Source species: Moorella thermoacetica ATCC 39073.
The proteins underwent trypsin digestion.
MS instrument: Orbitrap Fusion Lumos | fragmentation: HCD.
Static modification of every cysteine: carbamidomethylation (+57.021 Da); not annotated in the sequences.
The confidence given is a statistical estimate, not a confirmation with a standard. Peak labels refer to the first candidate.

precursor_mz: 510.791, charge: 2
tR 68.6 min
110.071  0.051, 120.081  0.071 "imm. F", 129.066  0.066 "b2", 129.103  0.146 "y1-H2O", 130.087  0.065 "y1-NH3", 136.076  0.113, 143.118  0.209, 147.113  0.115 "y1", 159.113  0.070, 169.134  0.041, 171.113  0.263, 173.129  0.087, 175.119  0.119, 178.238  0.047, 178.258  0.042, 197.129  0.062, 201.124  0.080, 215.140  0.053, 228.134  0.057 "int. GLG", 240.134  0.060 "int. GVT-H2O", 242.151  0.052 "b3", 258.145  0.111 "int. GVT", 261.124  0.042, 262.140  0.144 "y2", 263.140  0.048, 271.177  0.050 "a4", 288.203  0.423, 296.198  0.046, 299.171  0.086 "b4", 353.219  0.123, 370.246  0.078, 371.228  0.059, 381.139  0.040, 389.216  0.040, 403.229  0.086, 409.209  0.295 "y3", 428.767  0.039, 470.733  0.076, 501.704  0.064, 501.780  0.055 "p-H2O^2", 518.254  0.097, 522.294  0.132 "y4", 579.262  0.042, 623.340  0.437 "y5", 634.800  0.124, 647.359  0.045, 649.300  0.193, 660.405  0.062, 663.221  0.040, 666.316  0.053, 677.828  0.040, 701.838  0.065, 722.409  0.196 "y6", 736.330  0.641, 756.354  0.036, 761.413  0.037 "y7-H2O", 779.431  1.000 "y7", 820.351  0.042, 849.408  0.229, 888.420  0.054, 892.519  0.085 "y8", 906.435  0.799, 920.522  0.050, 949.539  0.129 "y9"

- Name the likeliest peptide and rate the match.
  AGLGVTIFDK
Confidence in the match: 99%
Likely interfering peptide: IGLSMDDLR, charge 2, m/z 510.26; its peaks: b2 171.113, y1 175.119, y2 288.203, b4 371.228, y3 403.229, y4 518.254, y5 649.300, y6 736.330, y8 906.435